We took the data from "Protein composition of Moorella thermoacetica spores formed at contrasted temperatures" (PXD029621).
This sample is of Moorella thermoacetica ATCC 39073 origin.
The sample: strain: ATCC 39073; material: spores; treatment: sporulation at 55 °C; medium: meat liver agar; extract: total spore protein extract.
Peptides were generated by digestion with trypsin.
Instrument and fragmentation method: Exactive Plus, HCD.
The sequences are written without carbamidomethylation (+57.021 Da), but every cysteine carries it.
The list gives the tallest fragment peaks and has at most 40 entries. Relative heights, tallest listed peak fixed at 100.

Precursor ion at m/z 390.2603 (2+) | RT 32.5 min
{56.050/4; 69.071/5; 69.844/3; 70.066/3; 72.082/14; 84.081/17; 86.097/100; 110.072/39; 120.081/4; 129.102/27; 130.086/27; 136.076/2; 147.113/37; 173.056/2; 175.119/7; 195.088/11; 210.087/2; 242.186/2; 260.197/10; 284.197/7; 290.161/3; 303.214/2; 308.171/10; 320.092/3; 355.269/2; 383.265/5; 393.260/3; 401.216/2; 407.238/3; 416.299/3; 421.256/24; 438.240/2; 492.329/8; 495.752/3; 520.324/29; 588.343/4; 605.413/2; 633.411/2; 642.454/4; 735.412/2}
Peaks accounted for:
147.113 y1 +K
260.197 y2 +I
642.454 y6
195.088 b2 +HG
308.171 b3 +L
421.256 b4 +L
520.324 b5 +V
633.411 b6 +I
129.102 y1-H2O
130.086 y1-NH3
242.186 y2-H2O
290.161 b3-H2O
393.260 a4
492.329 a5
605.413 a6
284.197 int GLL
383.265 int GLLV
72.082 Imm-V
84.081 Imm-K-NH3
86.097 Imm-L/I
110.072 Imm-H
Best match: HGLLVIK
P(correct): 99%
PTMs: none
Calculated mass: 778.5065 Da
Bond coverage: 6 of 6
Observed mass: 778.506 Da
Residues whose order the peaks leave open: none